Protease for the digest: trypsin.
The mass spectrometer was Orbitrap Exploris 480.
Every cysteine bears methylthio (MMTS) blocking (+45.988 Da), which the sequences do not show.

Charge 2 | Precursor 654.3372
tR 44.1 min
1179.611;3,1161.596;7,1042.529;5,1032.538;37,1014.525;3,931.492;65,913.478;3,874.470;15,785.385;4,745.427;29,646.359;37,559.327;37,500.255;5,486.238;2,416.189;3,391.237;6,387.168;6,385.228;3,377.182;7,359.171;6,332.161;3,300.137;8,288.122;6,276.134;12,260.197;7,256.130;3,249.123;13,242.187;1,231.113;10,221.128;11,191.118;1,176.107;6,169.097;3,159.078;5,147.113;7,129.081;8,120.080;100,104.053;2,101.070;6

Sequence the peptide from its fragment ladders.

Precursor (2+) at m/z 654.3372: neutral mass 1306.660 Da.

y ladder, starting at 19.018 for water plus a proton, read from the C-terminus:
y1 147.113: +128.095 = K
y2 260.197: +113.084 = L/I
y3 391.237: +131.040 = M
y5 559.327: +168.090 = a gap that may be A + P (this step gives no order)
y6 646.359: +87.032 = S
y7 745.427: +99.068 = V
y8 874.470: +129.043 = E
y9 931.492: +57.022 = G
y10 1032.538: +101.046 = T
y11 1179.611: +147.073 = F
Step from the last y ion to MH+: 128.06 = a gap that may be Q, or A + G (this step gives no order)

Reading the b ions from the N-terminus, with a proton (1.007) as the start:
b? 276.134: +275.127 = a gap that may be F + Q, or K + M(+15.99) (this step gives no order)
b? 377.182: +101.048 = T

Together the steps give [128.06]FTGEVS[168.090]MLK, with each open stretch written as its mass. L stands for leucine or isoleucine, which have the same mass.

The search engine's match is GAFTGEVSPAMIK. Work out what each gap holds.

128.06: GA, 128.059 by calculation
168.090: PA, 168.090 by calculation
Its calculated mass is 1306.659 Da, and the precursor gives 1306.660.

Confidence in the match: 0.99
Ions assigned:
101.07	a2
104.05	imm(M)
120.08	imm(F)
147.11	y1
159.08	internal-TG
169.10	internal-PA
221.13	internal-FT-CO
231.11	internal-FT-H2O
242.19	y2-H2O
249.12	internal-FT
256.13	internal-SPA
260.20	y2
276.13	b3
288.12	internal-TGE
300.14	internal-PAM
359.17	b4-H2O
377.18	b4
387.17	internal-SPAM
391.24	y3
416.19	b5-H2O
559.33	y5
646.36	y6
745.43	y7
874.47	y8
913.48	y9-H2O
931.49	y9
1014.53	y10-H2O
1032.54	y10
1161.60	y11-H2O
1179.61	y11